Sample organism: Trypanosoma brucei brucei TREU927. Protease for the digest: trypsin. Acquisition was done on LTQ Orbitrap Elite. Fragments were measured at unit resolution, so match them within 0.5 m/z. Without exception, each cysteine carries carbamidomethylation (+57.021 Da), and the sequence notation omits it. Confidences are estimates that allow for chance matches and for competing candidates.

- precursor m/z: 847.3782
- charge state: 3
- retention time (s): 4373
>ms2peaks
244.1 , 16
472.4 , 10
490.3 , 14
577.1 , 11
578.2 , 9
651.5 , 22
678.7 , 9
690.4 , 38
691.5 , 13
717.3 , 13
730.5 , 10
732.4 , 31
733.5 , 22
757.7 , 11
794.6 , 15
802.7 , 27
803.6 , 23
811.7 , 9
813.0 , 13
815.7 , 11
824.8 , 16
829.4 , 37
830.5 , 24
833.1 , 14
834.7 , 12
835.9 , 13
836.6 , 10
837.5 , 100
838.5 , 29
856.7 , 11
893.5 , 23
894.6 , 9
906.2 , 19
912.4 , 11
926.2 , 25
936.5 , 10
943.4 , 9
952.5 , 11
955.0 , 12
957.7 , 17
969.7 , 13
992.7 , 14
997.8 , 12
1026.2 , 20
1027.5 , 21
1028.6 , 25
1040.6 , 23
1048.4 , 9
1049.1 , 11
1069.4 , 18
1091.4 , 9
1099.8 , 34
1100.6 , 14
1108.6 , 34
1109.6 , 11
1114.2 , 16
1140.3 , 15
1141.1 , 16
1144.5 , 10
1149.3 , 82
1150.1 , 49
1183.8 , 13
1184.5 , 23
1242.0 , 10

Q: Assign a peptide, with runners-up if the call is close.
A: NAEDTLHFVNCMGDVFSMEVPK, probability 99%

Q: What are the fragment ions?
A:
244.1 y2
472.4 y4
690.4 y6
837.5 y7
936.5 y8
1108.6 y10
1027.5 b9
651.5 b11++
926.2 b16++
969.7 b17++
1099.8 b19++
1149.3 b20++
691.5 y6 M+1
838.5 y7 M+1
1109.6 y10 M+1

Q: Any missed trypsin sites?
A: The peptide contains none.

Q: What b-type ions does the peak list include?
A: b9, b11, b16, b17, b19 and b20.

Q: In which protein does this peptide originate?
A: Uncharacterized protein (Tb06.3A7.700, Q585C7), residues 435 to 456.